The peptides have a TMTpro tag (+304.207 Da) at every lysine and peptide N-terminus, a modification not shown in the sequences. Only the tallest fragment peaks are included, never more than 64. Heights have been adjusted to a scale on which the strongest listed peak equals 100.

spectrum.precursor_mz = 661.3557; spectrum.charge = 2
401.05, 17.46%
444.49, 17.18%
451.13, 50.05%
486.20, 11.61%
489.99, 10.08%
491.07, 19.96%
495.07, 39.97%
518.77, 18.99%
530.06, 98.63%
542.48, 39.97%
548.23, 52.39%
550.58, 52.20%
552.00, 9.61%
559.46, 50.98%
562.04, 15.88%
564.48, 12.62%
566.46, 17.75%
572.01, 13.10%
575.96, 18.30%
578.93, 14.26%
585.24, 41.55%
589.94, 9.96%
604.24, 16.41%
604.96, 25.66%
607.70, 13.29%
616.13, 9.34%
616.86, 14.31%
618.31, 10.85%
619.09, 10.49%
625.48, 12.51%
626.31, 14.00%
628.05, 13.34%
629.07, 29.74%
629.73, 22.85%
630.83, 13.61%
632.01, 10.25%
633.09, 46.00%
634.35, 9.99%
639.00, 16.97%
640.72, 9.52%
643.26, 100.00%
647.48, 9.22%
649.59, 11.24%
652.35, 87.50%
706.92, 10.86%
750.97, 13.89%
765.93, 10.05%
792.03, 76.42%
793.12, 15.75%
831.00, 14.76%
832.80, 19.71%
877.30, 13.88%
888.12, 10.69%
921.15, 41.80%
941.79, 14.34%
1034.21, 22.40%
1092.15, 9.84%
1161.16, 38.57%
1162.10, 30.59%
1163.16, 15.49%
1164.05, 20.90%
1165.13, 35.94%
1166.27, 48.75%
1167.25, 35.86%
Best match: GEWDELLR
How sure: medium
Precursor neutral mass: 1320.697 Da
Marked peaks:
* 401.05 = y3
* 491.07 = b2
* 530.06 = y4
* 652.35 = precursor-H2O²⁺
* 792.03 = b4
* 793.12 = b4 M+1
* 921.15 = b5
* 1034.21 = b6

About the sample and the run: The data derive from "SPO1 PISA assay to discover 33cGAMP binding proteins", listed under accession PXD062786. The sample was obtained from Bacillus phage SPO1. Sample conditions: material: phage-infected cell lysate; extract: soluble protein after heat treatment (PISA); multiplexed conditions: buffer control, 3′3′-cGAMP 200 µM, 3′3′-cGG 200 µM; heat gradient 48–58 °C. The peptides result from digestion with trypsin. The instrument was Orbitrap Eclipse, and the fragmentation method was CID. Fragment m/z values are accurate only to about 0.5.